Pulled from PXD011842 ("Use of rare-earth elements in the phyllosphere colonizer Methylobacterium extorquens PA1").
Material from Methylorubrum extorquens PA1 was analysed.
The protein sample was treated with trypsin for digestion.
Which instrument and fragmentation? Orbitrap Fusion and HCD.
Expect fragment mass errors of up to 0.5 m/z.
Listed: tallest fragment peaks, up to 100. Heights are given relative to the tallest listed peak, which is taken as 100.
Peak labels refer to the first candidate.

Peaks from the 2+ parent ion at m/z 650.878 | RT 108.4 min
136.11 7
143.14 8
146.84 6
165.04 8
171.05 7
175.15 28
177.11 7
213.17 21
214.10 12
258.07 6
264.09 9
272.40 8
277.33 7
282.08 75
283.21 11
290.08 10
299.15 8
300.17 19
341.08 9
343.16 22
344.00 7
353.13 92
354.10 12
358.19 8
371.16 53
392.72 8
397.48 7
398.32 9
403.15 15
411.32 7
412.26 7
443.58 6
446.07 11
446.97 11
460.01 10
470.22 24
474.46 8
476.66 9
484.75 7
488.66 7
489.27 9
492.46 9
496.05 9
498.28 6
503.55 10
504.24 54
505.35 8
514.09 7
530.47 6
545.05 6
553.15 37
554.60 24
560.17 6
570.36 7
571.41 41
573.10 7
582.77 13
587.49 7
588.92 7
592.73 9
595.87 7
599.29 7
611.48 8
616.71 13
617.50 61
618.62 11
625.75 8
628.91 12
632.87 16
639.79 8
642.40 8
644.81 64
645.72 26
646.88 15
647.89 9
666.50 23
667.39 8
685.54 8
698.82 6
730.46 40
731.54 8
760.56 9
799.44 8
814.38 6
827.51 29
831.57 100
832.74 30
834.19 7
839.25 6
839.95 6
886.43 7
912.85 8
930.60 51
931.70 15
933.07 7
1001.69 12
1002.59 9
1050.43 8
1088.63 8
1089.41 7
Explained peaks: 175.15 (y1), 930.60 (y8), 1001.69 (y9), 300.17 (b3), 371.16 (b4), 282.08 (b3-18), 353.13 (b4-18), 827.51 (b8-17), 343.16 (a4), 570.36 (a6), 354.10 (b4-18+i), 931.70 (y8+i), 1002.59 (y9+i)
Peptide matches:
  VSIARAFVANPR - 75%
Neutral mass: 1299.741 Da